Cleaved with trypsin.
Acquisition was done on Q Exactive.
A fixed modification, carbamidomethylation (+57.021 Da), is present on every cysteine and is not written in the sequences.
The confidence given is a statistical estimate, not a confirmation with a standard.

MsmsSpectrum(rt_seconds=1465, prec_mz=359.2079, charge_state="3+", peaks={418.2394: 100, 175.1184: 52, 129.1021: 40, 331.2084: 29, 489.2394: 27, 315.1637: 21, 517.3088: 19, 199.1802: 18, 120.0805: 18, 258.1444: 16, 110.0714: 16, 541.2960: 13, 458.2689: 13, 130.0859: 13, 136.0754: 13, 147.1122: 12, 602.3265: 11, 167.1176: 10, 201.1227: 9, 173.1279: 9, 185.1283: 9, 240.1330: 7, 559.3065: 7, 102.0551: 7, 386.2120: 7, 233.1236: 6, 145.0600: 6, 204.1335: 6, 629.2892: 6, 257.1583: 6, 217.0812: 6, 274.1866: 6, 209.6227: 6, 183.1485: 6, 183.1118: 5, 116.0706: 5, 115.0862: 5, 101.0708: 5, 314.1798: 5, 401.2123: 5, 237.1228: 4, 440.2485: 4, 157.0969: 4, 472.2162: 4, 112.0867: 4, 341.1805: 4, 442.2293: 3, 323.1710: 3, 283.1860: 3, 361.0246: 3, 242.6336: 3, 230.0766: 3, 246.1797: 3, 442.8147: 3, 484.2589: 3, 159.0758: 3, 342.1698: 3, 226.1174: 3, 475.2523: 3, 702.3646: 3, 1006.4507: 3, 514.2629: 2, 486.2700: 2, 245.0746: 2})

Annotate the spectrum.
418.2394 is y4; 175.1184 is y1; 129.1021 is internal GV-28; 331.2084 is y3; 517.3088 is y5; 258.1444 is b2; 541.2960 is b5-18; 201.1227 is internal TV; 173.1279 is internal TV-28; 240.1330 is b2-18; 559.3065 is b5; 102.0551 is immonium E; 145.0600 is internal SG; 257.1583 is y2-17; 274.1866 is y2; 209.6227 is y4^2; 183.1118 is internal TV-18; 314.1798 is y3-17; 401.2123 is y4-17; 440.2485 is b4-18; 157.0969 is internal GV; 112.0867 is immonium R-17; 341.1805 is b3-18

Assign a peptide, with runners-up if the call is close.
KETVTVSGVR
Posterior probability: 0.99
Could also be: n/a

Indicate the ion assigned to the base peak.
Ion y4 is the peak at m/z 418.2394: the last 4 residues (SGVR), charge 1+.

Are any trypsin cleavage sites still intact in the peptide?
1 left uncut: after K1.